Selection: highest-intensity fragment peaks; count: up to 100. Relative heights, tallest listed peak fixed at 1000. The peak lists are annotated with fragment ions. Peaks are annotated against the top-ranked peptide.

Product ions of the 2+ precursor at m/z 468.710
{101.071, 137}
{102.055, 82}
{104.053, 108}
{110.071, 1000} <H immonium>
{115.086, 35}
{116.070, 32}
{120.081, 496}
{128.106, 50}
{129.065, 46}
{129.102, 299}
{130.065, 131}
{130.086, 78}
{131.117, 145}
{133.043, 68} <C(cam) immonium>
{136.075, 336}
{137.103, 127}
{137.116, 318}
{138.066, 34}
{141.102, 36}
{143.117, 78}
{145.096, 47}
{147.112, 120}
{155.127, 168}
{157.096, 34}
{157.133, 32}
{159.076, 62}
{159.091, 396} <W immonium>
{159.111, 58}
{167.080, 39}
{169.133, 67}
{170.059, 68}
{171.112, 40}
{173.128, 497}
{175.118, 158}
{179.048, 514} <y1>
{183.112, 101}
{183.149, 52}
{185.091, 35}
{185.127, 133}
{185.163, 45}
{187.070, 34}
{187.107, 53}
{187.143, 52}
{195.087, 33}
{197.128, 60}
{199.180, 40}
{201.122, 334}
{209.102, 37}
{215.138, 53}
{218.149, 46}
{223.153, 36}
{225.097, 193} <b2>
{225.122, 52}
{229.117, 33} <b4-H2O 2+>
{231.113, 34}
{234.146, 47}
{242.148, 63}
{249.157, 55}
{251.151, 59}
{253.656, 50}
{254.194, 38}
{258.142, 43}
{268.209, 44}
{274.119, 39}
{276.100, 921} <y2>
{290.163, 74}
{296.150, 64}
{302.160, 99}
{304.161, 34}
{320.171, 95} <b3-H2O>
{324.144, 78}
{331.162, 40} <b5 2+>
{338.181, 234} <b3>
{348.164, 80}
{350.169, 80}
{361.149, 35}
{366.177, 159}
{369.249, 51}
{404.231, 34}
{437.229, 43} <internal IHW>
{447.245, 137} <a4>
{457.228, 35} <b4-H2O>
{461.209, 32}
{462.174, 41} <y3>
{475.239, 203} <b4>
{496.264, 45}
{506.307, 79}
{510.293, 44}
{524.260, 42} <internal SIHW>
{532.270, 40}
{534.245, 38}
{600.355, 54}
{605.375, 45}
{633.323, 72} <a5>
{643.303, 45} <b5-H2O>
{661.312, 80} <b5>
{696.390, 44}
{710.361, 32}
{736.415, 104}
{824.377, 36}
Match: HSIHWPC(+57.02) [probable, 95%]
Modified residues: carbamidomethylation on C7
Calculated mass: 935.4072 Da
Bonds covered: 5 of 6
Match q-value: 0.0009
Protein's organism: Homo sapiens
Specificity: one end was not made by the enzyme
Order not fixed by the main ion series: H1-S2

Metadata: The sample was obtained from Homo sapiens. Experimental condition: strain: HEK293T; material: nuclear extract pull-down; extract: mononucleosome pull-down, in-gel digest; bait: H2AK119ub1 mononucleosome and unmodified H2A mononucleosome mixed. The enzyme used for digestion was trypsin. The spectra come from Q Exactive, and fragmentation was by HCD.